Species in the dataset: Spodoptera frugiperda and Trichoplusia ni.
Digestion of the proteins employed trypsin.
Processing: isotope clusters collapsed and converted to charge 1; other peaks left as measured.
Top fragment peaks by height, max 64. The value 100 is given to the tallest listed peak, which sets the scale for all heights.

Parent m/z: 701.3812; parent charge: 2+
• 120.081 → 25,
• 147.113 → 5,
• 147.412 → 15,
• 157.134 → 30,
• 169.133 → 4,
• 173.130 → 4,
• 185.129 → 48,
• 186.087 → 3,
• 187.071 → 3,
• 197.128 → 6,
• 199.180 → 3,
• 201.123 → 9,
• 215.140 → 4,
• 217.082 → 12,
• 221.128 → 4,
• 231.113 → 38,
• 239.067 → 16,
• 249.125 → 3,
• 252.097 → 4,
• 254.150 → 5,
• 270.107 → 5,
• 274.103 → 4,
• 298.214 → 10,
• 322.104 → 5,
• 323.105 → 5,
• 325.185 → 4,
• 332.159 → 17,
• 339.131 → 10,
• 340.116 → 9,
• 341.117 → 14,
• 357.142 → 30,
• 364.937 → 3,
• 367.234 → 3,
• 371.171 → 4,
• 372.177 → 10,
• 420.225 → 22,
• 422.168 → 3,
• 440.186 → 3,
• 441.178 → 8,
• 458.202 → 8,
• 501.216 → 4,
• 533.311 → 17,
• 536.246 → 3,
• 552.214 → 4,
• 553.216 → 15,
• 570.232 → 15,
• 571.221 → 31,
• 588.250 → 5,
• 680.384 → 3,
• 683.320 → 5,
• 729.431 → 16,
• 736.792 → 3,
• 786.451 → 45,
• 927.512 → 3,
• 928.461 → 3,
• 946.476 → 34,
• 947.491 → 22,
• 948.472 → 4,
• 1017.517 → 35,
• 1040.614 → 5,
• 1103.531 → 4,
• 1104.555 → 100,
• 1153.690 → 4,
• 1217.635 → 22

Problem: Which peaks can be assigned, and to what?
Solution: 147.113 [y_1+ +K], 420.225 [y_3+ +SW], 533.311 [y_4+ +L], 729.431 [y_6+ +PV], 786.451 [y_7+ +G], 946.476 [y_8+ +C(+57.02)], 1017.517 [y_9+ +A], 1104.555 [y_10+ +S], 1217.635 [y_11+ +L], 185.129 [b_2+ +AL], 298.214 [b_3+ +L], 367.234 [b_4-H2O+], 157.134 [a_2+], 169.133 [int(PV-CO)], 173.130 [int(LS-CO)], 197.128 [int(PV)], 201.123 [int(LS)], 254.150 [int(GPV)]

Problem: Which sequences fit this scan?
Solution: ALLSAC(+57.02)GPVLSWK (confidence 99%)

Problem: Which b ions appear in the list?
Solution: b2 and b3.

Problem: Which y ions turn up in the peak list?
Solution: y1, y3, y4, y6, y7, y8, y9, y10 and y11.

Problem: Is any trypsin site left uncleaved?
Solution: Missed cleavages: none.